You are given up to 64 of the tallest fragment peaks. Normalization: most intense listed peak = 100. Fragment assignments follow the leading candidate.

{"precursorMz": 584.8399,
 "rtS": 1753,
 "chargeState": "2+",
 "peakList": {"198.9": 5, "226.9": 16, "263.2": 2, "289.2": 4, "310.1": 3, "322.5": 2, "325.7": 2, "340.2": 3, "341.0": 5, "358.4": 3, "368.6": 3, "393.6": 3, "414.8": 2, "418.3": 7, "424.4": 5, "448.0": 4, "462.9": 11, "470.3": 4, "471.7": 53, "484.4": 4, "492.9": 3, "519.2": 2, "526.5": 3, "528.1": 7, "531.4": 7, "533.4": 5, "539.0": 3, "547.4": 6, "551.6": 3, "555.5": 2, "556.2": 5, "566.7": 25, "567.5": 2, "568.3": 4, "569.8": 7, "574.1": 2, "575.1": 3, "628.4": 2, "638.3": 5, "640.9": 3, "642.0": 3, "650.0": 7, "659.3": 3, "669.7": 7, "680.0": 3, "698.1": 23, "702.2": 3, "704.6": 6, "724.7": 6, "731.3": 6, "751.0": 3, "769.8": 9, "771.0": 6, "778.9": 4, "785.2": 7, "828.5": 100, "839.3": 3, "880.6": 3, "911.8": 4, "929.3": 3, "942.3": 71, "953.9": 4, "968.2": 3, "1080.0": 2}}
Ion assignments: y2 (289.2), y6 (731.3), y7 (828.5), y8 (942.3), y8 2+ (471.7), b2 (226.9), b3 (341.0), b6 (638.3), b8 (880.6), y8-H2O 2+ (462.9)
Rank 1: IINPSLLENR - 99%
Modifications: none
Intensity explained: 51%
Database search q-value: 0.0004
Protein's organism: Trichococcus patagoniensis
Observed mass: 1167.665 Da

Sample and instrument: This one is from Trichococcus patagoniensis. Sample details: strain: DSM 18806T; material: cells; treatment: growth at 30 °C; extract: French press lysate, in-gel tryptic digest; fraction: gel slice c. The sample was digested using trypsin. Peptides were fragmented with CID and the spectra were recorded on LTQ Orbitrap. Fragment tolerance: 0.5 m/z.